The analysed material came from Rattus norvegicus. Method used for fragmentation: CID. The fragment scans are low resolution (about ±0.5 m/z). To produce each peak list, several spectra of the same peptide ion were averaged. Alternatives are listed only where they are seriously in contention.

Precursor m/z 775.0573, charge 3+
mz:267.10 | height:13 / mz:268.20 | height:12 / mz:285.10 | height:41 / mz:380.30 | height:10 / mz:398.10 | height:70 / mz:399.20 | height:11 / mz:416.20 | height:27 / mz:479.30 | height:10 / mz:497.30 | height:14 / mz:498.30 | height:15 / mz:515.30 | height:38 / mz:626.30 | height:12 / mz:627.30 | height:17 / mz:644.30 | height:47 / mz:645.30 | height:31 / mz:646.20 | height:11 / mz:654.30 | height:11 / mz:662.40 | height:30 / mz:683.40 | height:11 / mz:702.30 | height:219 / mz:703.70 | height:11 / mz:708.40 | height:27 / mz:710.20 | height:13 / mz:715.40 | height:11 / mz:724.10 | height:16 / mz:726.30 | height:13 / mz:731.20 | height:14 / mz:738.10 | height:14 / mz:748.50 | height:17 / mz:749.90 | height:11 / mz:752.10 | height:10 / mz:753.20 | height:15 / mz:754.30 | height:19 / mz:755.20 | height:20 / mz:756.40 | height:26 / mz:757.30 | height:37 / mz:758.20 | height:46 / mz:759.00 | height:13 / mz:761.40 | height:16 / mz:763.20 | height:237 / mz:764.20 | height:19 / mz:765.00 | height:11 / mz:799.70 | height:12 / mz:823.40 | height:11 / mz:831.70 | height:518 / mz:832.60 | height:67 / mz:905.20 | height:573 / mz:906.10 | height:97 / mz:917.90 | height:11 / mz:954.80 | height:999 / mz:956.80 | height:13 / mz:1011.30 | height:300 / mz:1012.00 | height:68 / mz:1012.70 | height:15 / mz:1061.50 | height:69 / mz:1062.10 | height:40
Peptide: NSTIVFPLPIDMLQGIM[+15.9949]GSHH (confidence 0.80); NSTIVFPLPIDM[+15.9949]LQGIMGSHH (confidence 0.20)
Fragment ions (best match): 285.10 b3-H2O, 398.10 b4-H2O, 399.20 b4-H2O 13C, 416.20 b4, 515.30 b5, 644.30 b6-H2O, 662.40 b6, 702.30 y19-H2O+++, 831.70 y15++, 905.20 y16++, 954.80 y17++, 1011.30 y18++, 1061.50 y19++